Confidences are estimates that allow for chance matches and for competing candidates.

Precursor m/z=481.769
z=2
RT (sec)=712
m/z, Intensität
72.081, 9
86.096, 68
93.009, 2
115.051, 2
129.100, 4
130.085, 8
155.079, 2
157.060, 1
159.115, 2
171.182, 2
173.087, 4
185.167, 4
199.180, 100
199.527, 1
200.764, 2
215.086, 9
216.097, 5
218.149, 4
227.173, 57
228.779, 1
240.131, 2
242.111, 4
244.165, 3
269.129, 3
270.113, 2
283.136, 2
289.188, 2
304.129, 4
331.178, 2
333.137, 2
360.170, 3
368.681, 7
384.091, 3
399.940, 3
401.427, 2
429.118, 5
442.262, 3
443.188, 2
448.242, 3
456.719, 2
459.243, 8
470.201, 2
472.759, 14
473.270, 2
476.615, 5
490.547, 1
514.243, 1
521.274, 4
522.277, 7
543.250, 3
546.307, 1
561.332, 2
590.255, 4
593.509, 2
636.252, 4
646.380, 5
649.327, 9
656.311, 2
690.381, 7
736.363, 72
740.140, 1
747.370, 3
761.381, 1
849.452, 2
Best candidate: LISQMTAAK
Probability: 99%
Chemical formula: C41H75N11O13S | Theoretical neutral mass: 961.5267 Da | Matched intensity: 72% | Bond coverage: 6 of 8 | Order not fixed by the main ion series: M5-T6, A8-K9
Fragment matches:
- imm(L/I), 86.096
- y1-H2O, 129.100
- y1-NH3, 130.085
- a2, 199.180
- internal SQ, 216.097
- y2, 218.149
- b2, 227.173
- y3, 289.188
- internal MTA, 304.129
- y7-NH3++, 360.170
- y7++, 368.681
- b4, 442.262
- p-H2O++, 472.759
- y5, 521.274
- y6, 649.327
- y7, 736.363
- y8, 849.452

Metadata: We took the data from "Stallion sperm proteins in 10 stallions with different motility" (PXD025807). The specimen is from Equus caballus. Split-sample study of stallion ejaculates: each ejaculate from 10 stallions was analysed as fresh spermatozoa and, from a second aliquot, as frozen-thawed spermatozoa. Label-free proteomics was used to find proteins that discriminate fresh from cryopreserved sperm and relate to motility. Experimental condition: material: spermatozoa; method: reversed-phase UHPLC, positive ESI, Q-TOF, auto MS/MS, label-free. Digestion protease: trypsin. Fragmented using CID.